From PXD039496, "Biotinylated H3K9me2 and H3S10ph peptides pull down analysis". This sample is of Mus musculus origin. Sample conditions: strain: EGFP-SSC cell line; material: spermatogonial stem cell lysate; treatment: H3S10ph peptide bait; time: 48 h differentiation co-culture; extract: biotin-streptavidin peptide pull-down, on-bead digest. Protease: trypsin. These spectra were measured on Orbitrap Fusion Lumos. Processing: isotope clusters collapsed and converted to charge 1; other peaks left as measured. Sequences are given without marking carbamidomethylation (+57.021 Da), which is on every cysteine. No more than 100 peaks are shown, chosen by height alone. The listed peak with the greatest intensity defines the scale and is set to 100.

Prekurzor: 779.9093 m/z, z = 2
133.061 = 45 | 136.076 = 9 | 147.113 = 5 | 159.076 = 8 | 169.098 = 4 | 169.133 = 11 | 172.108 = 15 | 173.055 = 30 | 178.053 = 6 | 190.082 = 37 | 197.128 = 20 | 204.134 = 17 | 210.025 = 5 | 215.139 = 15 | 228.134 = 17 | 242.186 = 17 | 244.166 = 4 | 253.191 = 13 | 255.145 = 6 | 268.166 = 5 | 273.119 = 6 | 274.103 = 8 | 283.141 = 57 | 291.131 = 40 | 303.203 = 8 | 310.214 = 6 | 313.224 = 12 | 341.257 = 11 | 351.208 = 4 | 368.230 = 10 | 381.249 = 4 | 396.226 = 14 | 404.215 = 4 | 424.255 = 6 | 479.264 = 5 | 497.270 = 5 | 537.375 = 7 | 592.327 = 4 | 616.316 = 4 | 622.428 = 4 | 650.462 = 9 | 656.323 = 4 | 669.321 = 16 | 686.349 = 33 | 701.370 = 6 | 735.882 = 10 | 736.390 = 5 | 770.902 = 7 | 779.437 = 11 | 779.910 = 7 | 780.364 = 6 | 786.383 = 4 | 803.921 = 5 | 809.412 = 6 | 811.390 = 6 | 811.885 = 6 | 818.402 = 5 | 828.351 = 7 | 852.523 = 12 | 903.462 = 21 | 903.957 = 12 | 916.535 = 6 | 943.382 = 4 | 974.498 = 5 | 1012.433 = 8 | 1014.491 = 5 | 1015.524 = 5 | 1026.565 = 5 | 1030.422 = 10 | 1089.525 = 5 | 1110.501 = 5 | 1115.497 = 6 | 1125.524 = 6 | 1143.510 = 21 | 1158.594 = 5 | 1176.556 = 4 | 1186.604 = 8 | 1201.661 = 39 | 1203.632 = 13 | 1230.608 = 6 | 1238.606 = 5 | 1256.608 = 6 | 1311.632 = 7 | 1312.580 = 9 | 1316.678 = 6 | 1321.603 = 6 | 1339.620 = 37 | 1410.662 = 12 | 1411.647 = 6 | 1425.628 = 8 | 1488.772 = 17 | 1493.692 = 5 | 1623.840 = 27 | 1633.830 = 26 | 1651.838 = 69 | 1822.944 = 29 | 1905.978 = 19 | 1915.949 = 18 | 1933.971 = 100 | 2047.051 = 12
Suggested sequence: EIDPSTHSYLLVGK
Probability correct: 90%
Other contenders: -
PTMs: none
Formula: C70H111N17O23
Calculated mass: 1557.8039 Da
Error: +0.1 ppm
Share of listed intensity explained: 13%
Neutral mass: 1557.804 Da
Peak annotations:
- y1, 147.113
- y2, 204.134
- y3, 303.203
- y8, 916.535
- y11, 1201.661
- y12, 1316.678
- b10, 1143.510
- b11, 1256.608
- y11-H2O 2+, 592.327
- b9-H2O, 1012.433
- b10-H2O, 1125.524
- b11-H2O, 1238.606
- a2, 215.139
- precursor-H2O 2+, 770.902
- precursor 2+, 779.910
- imm Y, 136.076